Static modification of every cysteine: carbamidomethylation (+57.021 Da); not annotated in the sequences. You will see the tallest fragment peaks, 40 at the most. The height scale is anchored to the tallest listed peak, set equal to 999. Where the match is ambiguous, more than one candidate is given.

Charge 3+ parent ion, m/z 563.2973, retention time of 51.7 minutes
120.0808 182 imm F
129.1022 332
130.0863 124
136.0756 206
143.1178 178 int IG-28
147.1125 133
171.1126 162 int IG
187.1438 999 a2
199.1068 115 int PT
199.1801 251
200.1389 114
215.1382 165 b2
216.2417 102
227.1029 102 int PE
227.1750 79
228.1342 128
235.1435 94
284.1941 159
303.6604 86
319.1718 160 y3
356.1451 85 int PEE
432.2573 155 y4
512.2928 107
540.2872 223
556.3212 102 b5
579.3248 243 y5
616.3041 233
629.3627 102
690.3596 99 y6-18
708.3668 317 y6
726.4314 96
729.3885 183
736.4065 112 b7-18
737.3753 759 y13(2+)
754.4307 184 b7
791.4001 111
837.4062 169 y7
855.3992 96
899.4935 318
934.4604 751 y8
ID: TIGRQPTPEEFISGR
Chance of being right: 99%
PTMs: none
Chemical formula: C73H118N22O24
Monoisotopic mass: 1686.8689 Da
Error: +0.7 ppm
Intensity explained: 61%
Bond coverage: 8 of 14
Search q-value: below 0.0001
Organism: Streptococcus mutans
Measured neutral mass: 1686.870 Da

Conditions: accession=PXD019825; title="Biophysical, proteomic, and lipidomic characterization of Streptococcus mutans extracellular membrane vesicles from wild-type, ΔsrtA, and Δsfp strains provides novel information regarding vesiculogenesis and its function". The sample material stems from Streptococcus mutans serotype C. Sample conditions: material: cytoplasmic membrane; medium: Terleckyj defined medium; genotype: wild type. Protease used: trypsin. Instrument used: Q Exactive HF.